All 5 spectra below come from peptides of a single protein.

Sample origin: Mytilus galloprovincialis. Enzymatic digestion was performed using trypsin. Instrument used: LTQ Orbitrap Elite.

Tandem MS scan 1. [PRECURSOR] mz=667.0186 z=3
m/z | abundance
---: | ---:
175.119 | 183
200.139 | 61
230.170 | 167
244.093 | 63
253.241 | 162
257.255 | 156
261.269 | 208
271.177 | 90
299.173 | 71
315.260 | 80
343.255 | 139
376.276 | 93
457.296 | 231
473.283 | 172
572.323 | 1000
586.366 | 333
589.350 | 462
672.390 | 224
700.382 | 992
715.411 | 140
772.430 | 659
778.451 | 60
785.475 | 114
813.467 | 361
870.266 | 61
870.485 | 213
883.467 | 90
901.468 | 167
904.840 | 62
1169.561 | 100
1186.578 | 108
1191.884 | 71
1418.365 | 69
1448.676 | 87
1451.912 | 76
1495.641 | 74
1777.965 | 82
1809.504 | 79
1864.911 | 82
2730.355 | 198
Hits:
1) [+229.1629]-LNDQLGNNEGELANLR (99%)
Annotated peaks:
y1 175.119
y4 473.283
y5 586.366
y6 715.411
y7 772.430
y8 901.468
y11 1186.578
b1 343.255
b2 457.296
b3 572.323
b4 700.382
b5 813.467
b6 870.485
y2-NH3 271.177
y8-H2O 883.467
y11-NH3 1169.561
a1 315.260
a4 672.390
a5 785.475
int. DQ 244.093
int. QLG 299.173
cleaved tag 230.170

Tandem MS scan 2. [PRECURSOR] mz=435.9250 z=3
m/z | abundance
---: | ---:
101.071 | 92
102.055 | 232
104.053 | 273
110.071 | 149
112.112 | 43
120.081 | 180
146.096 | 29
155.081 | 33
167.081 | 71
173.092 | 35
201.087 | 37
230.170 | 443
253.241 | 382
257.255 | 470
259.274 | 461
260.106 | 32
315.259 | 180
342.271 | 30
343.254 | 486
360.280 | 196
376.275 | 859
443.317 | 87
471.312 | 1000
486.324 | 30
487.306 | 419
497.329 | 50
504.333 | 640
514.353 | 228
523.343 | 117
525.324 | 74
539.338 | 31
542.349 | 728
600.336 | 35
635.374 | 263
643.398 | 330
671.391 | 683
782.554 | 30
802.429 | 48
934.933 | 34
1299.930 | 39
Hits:
1) [+229.1629]-IQAEMQK[+229.1629] (99%)
Annotated peaks:
y1 376.275
y2 504.333
y3 635.374
b1 343.254
b2 471.312
b3 542.349
b4 671.391
b5 802.429
y2-H2O 486.324
y2-NH3 487.306
b3-NH3 525.324
a1 315.259
a2 443.317
a3 514.353
a4 643.398
int. AE-CO 173.092
int. AE 201.087
int. MQ 260.106
immonium Q 101.071
immonium E 102.055
immonium M 104.053
cleaved tag 230.170

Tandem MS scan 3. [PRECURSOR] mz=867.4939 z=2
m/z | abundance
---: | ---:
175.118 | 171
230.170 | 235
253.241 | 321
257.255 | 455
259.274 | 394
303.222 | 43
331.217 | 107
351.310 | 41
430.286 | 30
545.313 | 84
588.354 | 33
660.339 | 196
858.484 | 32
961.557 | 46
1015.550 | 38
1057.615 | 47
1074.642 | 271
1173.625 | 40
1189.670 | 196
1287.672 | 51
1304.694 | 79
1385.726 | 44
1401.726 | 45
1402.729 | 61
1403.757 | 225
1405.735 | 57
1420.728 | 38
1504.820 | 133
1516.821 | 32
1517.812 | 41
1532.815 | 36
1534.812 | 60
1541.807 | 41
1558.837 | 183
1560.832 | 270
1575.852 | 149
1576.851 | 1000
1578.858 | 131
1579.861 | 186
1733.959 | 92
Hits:
1) [+229.1629]-TVDDLSNK[+229.1629]IDR (99%)
Annotated peaks:
y1 175.118
y6 961.557
y7 1074.642
y8 1189.670
y9 1304.694
y10 1403.757
b1 331.217
b2 430.286
b3 545.313
b4 660.339
y7-NH3 1057.615
y9-NH3 1287.672
a1 303.222
precursor-H2O^2+ 858.484
cleaved tag 230.170

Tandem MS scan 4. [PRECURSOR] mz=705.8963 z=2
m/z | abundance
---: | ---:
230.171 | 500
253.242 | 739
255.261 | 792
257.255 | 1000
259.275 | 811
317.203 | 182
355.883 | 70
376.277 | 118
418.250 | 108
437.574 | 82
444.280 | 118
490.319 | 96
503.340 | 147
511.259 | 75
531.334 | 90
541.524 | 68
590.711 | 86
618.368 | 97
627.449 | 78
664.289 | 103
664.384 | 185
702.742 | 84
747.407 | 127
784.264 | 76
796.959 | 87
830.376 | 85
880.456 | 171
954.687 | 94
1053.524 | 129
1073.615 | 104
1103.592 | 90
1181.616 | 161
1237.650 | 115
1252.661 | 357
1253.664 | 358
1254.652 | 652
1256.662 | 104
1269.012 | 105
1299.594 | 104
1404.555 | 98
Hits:
1) [+229.1629]-STLSESSNK[+229.1629] (99%)
Annotated peaks:
y1 376.277
y2 490.319
y4 664.384
y6 880.456
b1 317.203
b2 418.250
b3 531.334
b4 618.368
b5 747.407
a3 503.340
cleaved tag 230.171

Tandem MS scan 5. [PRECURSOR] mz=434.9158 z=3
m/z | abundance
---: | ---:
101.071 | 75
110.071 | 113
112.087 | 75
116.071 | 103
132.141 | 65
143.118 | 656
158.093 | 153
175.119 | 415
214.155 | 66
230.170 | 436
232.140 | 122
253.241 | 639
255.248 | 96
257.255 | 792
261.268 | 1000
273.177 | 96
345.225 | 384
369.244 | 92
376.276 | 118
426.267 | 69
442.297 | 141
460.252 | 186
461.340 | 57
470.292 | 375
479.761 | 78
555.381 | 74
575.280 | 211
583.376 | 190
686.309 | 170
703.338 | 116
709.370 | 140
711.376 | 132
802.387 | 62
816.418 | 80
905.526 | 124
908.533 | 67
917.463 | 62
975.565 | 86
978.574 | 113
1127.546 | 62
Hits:
1) [+229.1629]-RTLQDDIGR (99%)
Annotated peaks:
y1 175.119
y2 232.140
y3 345.225
y4 460.252
y5 575.280
y6 703.338
y7 816.418
y8 917.463
b6^2+ 479.761
y1-NH3 158.093
y6-NH3 686.309
b2-NH3 470.292
b3-NH3 583.376
immonium Q 101.071
immonium R-NH3 112.087
cleaved tag 230.170

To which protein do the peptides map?
Uncharacterized protein (MGAL_10B077567, A0A8B6HIW0).

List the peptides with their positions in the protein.
TVDDLSNKIDR (176-186), LNDQLGNNEGELANLR (187-202), RTLQDDIGR (220-228), IQAEMQK (306-312), STLSESSNK (468-476).

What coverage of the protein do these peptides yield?
The sequence coverage is 52 of 599 residues, equal to 9%.